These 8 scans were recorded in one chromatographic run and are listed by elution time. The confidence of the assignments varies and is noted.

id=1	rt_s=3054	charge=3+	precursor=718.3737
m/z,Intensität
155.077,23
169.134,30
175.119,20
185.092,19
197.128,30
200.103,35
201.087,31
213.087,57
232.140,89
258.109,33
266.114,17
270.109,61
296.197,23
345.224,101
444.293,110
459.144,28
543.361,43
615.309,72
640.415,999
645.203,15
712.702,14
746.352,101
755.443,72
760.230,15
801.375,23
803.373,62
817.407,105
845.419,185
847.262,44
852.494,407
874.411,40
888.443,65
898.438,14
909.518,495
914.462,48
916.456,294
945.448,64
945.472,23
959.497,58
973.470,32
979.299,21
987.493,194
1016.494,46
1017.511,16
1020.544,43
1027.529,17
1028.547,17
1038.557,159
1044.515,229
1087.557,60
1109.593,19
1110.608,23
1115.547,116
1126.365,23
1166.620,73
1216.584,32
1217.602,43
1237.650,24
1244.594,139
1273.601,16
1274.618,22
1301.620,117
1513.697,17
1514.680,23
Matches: no reliable match

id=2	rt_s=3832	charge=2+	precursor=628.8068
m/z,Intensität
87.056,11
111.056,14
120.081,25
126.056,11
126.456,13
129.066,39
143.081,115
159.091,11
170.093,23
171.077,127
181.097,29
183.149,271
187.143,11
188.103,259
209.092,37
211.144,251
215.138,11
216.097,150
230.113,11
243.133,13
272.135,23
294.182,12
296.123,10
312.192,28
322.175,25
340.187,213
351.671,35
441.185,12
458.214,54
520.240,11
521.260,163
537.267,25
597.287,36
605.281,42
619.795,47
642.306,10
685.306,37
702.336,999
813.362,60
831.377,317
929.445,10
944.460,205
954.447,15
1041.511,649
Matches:
#1 NTPLEPFWD(-18.01)R, probability 85%
Peak identities: [(87.056, "a1"), (120.081, "immonium F"), (159.091, "immonium W"), (183.149, "int(PL-CO)"), (188.103, "a2"), (211.144, "int(PL)"), (215.138, "int(LE-CO)"), (216.097, "b2"), (243.133, "int(LE)"), (272.135, "y2"), (294.182, "int(TPL-H2O)"), (296.123, "b3-NH3"), (312.192, "int(TPL)"), (322.175, "int(PLE-H2O)"), (340.187, "int(PLE)"), (351.671, "y5++"), (441.185, "y3-NH3"), (458.214, "y3"), (521.260, "y8++"), (537.267, "b5-H2O"), (605.281, "y4"), (619.795, "p-H2O++"), (685.306, "y5-NH3"), (702.336, "y5"), (813.362, "y6-H2O"), (831.377, "y6"), (944.460, "y7"), (1041.511, "y8")]

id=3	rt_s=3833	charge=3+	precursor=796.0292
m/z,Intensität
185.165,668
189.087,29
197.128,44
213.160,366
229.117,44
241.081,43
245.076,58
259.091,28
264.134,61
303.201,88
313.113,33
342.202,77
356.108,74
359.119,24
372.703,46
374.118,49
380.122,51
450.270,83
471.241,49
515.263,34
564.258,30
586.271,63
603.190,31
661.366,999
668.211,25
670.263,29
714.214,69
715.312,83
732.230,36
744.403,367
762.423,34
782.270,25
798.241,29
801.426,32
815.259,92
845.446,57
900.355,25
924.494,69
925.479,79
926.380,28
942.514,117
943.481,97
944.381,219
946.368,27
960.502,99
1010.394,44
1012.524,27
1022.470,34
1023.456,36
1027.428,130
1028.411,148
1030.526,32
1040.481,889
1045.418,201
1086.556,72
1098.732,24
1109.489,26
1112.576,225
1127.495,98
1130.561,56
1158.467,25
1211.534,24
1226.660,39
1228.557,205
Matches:
#1 LVEEDENDTITSPTT(+79.97)PNFGVK, probability 98%
Peak identities: [(185.165, "a2"), (189.087, "int(TS)"), (213.160, "b2"), (229.117, "int(VE)"), (241.081, "int(EE-H2O)"), (245.076, "int(ED)"), (259.091, "int(EE)"), (303.201, "y3"), (342.202, "b3"), (356.108, "int(EED-H2O)"), (359.119, "int(DEN)"), (372.703, "y7-H3PO4++"), (374.118, "int(EED)"), (380.122, "int(PTT(+79.97))"), (450.270, "y4"), (471.241, "b4"), (515.263, "y10-H3PO4++"), (564.258, "y10++"), (586.271, "b5"), (661.366, "y6"), (715.312, "b6"), (744.403, "y7-H3PO4"), (845.446, "y8-H3PO4"), (926.380, "b8-H2O"), (944.381, "b8"), (1022.470, "y9-H2O"), (1023.456, "y9-NH3"), (1027.428, "b9-H2O"), (1028.411, "b9-NH3"), (1040.481, "y9"), (1045.418, "b9"), (1109.489, "y10-H2O"), (1127.495, "y10"), (1211.534, "y11-NH3"), (1228.557, "y11")]

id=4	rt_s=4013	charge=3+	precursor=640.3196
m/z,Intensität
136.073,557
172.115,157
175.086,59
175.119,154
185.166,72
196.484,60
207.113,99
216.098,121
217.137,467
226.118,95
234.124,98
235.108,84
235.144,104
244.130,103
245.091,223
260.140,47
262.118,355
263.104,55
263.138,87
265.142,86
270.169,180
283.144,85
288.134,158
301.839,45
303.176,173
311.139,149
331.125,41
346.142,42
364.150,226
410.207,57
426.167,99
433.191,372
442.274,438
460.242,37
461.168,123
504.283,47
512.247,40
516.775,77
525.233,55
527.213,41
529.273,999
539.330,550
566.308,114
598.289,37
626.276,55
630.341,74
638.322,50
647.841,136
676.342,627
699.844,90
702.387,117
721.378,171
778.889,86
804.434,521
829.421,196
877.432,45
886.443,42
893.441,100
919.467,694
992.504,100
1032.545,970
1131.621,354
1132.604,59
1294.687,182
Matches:
#1 FNTDFYVLDKFPEGAR, probability 99%
Peak identities: [(136.073, "immonium Y"), (175.119, "y1"), (216.098, "int(NT)"), (234.124, "a2"), (235.108, "int(DF-CO)"), (235.144, "int(YV-CO)"), (244.130, "int(DK)"), (245.091, "b2-NH3"), (262.118, "b2"), (263.104, "int(DF)"), (263.138, "int(YV)"), (265.142, "y5++"), (283.144, "int(FY-CO)"), (303.176, "y3"), (311.139, "int(FY)"), (331.125, "int(NTD)"), (346.142, "b3-NH3"), (364.150, "int(TDF)"), (410.207, "int(FYV)"), (426.167, "int(DFY)"), (460.242, "y8++"), (461.168, "b4-NH3"), (504.283, "int(LDKF)"), (512.247, "y5-NH3"), (516.775, "y9++"), (525.233, "int(DFYV)"), (527.213, "int(TDFY)"), (529.273, "y5"), (566.308, "y10++"), (647.841, "y11++"), (676.342, "y6"), (721.378, "y12++"), (778.889, "y13++"), (804.434, "y7"), (829.421, "y14++"), (877.432, "y15-H2O++"), (886.443, "y15++"), (919.467, "y8"), (1032.545, "y9"), (1131.621, "y10"), (1294.687, "y11")]

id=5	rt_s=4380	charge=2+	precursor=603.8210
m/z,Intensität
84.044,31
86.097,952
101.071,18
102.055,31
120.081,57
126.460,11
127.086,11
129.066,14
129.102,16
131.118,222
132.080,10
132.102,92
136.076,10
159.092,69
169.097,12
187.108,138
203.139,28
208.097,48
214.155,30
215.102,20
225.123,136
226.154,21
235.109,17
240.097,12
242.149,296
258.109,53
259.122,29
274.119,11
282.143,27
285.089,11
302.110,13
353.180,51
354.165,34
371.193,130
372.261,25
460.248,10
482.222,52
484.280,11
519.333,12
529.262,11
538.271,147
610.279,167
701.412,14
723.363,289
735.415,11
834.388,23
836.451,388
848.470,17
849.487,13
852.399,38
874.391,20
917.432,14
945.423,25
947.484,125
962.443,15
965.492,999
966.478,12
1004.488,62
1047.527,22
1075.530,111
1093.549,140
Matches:
#1 IQELLQEAGAL plus a sodium ion in place of a proton (+21.982 Da), site not determined, probability 90%
Peak identities: [(84.044, "immonium E-H2O"), (86.097, "immonium L/I"), (101.071, "immonium Q"), (102.055, "immonium E"), (129.066, "int(AG)"), (132.102, "y1"), (203.139, "y2"), (214.155, "a2"), (225.123, "b2-NH3"), (240.097, "int(QE-H2O)"), (242.149, "b2"), (258.109, "int(QE)"), (353.180, "b3-H2O"), (354.165, "b3-NH3"), (371.193, "b3"), (482.222, "y5"), (484.280, "b4"), (610.279, "y6"), (723.363, "y7"), (836.451, "y8"), (947.484, "b8"), (965.492, "y9"), (1004.488, "b9"), (1075.530, "b10"), (1093.549, "y10")]

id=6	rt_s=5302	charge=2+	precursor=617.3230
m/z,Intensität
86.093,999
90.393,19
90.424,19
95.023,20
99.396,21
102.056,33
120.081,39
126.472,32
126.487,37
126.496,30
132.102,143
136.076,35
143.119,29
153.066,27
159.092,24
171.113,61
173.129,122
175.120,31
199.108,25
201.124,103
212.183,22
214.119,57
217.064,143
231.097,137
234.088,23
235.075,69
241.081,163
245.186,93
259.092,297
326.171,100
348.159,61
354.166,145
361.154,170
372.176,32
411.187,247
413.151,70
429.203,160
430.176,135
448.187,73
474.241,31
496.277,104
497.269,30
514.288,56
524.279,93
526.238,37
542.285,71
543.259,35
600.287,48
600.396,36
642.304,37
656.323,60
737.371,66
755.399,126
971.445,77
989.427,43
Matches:
#1 EEIGIGGVM(+15.99)SLL, probability 99%
Peak identities: [(102.056, "a1"), (132.102, "y1"), (214.119, "int(GGV)"), (231.097, "a2"), (241.081, "b2-H2O"), (245.186, "y2"), (259.092, "b2"), (348.159, "int(M(+15.99)SL)"), (354.166, "b3-H2O"), (361.154, "int(GGVM(+15.99))"), (372.176, "b3"), (411.187, "b4-H2O"), (429.203, "b4"), (514.288, "a5"), (524.279, "b5-H2O"), (542.285, "b5"), (656.323, "b7"), (737.371, "b8-H2O"), (755.399, "b8"), (971.445, "b10-H2O")]

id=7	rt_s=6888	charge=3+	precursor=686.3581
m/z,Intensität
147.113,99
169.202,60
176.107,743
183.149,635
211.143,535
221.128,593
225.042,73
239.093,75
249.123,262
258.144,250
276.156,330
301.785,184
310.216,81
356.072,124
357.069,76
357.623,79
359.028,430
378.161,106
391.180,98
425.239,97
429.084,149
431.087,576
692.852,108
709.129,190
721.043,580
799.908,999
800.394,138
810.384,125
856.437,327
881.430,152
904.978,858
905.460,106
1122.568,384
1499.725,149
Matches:
#1 FTPIVDYVAAVAGQLVDEK and a sodium ion in place of a proton (+21.982 Da), position not fixed by the fragments, probability 90%
Peak identities: [(147.113, "y1"), (183.149, "int(PI-CO)"), (211.143, "int(PI)"), (221.128, "a2"), (249.123, "b2"), (258.144, "y2-H2O"), (276.156, "y2"), (378.161, "int(VDY)"), (425.239, "int(PIVD)"), (692.852, "y13++"), (799.908, "y15++"), (810.384, "y7"), (856.437, "y16++"), (881.430, "y8"), (904.978, "y17++"), (1122.568, "y11"), (1499.725, "y14")]

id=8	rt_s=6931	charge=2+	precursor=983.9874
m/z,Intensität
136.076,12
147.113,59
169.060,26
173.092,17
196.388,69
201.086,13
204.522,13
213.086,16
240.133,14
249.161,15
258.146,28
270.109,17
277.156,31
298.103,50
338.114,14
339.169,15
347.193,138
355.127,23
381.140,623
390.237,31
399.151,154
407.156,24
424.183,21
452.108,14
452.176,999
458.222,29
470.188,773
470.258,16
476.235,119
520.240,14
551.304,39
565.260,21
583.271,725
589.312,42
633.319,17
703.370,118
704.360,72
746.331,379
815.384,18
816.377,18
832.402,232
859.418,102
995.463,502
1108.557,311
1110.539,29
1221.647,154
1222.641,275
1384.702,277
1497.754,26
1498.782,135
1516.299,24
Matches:
#1 AN(-17.03)ETALYLLYENLEAEK, probability 70%
Peak identities: [(136.076, "immonium Y"), (147.113, "y1"), (169.060, "b2"), (173.092, "int(TA)"), (201.086, "int(EA)"), (249.161, "int(LY-CO)"), (258.146, "y2-H2O"), (270.109, "a3"), (277.156, "int(LY)"), (298.103, "b3"), (347.193, "y3"), (381.140, "b4-H2O"), (390.237, "int(LYL)"), (399.151, "b4"), (407.156, "int(YEN)"), (452.176, "b5-H2O"), (458.222, "y4-H2O"), (470.188, "b5"), (476.235, "y4"), (520.240, "int(LYEN)"), (565.260, "b6-H2O"), (583.271, "b6"), (589.312, "y5"), (703.370, "y6"), (746.331, "b7"), (815.384, "y7-NH3"), (832.402, "y7"), (859.418, "b8"), (995.463, "y8"), (1108.557, "y9"), (1221.647, "y10"), (1384.702, "y11")]

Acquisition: The sample was prepared from Sordaria macrospora. Recorded for this sample: strain: R19027 (wild type); genotype: wild type; genome: PRJNA391581; material: mycelium; time: 7 days; medium: BMM liquid medium; method: trypsin digestion, pH 8. Enzyme: trypsin.